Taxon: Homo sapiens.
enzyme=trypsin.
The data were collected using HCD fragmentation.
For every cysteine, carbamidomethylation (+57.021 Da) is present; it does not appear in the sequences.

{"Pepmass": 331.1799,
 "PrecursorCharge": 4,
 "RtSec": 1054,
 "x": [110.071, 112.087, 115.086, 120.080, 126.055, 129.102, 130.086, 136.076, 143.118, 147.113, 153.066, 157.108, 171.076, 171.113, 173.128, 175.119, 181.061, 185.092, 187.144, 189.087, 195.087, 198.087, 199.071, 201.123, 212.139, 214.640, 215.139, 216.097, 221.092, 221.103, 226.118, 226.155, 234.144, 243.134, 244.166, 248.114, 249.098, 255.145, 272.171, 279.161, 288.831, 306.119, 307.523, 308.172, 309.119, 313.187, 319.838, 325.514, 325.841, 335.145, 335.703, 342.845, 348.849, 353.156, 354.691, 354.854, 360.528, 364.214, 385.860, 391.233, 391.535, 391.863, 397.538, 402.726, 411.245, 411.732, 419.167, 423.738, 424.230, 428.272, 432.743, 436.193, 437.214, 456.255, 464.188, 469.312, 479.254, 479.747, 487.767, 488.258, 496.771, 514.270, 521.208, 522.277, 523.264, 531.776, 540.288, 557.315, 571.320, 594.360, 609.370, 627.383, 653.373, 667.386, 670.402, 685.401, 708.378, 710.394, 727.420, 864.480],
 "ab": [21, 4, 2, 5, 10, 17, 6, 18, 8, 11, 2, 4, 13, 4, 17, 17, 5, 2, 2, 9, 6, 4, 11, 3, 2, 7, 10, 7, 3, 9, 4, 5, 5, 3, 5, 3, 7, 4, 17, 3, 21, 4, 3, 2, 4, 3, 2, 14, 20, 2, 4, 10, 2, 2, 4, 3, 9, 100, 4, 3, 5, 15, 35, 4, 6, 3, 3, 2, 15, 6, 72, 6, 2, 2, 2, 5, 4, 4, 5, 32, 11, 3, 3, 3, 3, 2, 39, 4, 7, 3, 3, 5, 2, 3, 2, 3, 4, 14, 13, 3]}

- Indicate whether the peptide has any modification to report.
  No reportable modification.

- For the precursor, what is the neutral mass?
  1320.690 Da, i.e. (m/z − 1.00728) × 4.

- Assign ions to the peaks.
    175.119 y1
  272.171 y2
  428.272 y3
  214.640 y3++
  557.315 y4
  279.161 y4++
  670.402 y5
  335.703 y5++
  727.420 y6
  364.214 y6++
  864.480 y7
  432.743 y7++
  288.831 y7+++
  496.771 y8++
  540.288 y9++
  360.528 y9+++
  243.134 b2
  157.108 y1-H2O
  255.145 y2-NH3
  411.245 y3-NH3
  653.373 y5-NH3
  710.394 y6-NH3
  423.738 y7-H2O++
  424.230 y7-NH3++
  487.767 y8-H2O++
  488.258 y8-NH3++
  531.776 y9-NH3++
  215.139 a2
  143.118 int. GI-CO
  171.113 int. GI
  195.087 int. HG
  198.087 int. SQ-H2O
  216.097 int. SQ
  308.172 int. HGI
  335.145 int. SQH-H2O
  353.156 int. SQH
  437.214 int. HGIE
  456.255 int. GIER
  110.071 imm H
  112.087 imm R-NH3

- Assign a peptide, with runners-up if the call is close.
  1. IESQHGIERPR [confident]